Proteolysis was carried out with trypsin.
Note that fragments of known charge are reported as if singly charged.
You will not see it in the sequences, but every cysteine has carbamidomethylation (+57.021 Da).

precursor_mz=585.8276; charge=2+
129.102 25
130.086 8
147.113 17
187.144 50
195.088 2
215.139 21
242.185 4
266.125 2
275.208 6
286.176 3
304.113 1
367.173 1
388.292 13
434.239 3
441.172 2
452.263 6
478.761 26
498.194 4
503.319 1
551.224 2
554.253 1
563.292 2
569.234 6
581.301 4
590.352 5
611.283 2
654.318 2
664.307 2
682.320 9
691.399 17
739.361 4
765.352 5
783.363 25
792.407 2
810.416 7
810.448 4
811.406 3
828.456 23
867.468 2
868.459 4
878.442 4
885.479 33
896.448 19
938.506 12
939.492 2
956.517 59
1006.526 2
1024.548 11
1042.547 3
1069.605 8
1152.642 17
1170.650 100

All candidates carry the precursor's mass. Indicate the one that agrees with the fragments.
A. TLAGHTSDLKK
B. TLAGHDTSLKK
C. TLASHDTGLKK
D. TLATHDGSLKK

Best fit: A
b and y ions matched to peaks: 17 for A, 14 for B, 12 for C and 12 for D.

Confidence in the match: confident
Peaks accounted for: 129.102 (y1-H2O); 130.086 (y1-NH3); 147.113 (y1); 187.144 (a2); 195.088 (GH internal); 215.139 (b2); 242.185 (LK internal); 266.125 (AGH internal); 275.208 (y2); 286.176 (b3); 304.113 (TSD internal); 367.173 (AGHT internal); 388.292 (y3); 434.239 (y8-H2O^2); 441.172 (HTSD internal); 478.761 (y9^2); 503.319 (y4); 563.292 (b6-H2O); 581.301 (b6); 590.352 (y5); 691.399 (y6); 765.352 (b8-H2O); 783.363 (b8); 810.448 (y7-H2O); 828.456 (y7); 867.468 (y8-H2O); 868.459 (y8-NH3); 878.442 (b9-H2O); 885.479 (y8); 896.448 (b9); 938.506 (y9-H2O); 939.492 (y9-NH3); 956.517 (y9); 1006.526 (b10-H2O); 1024.548 (b10); 1069.605 (y10); 1170.650 (precursor)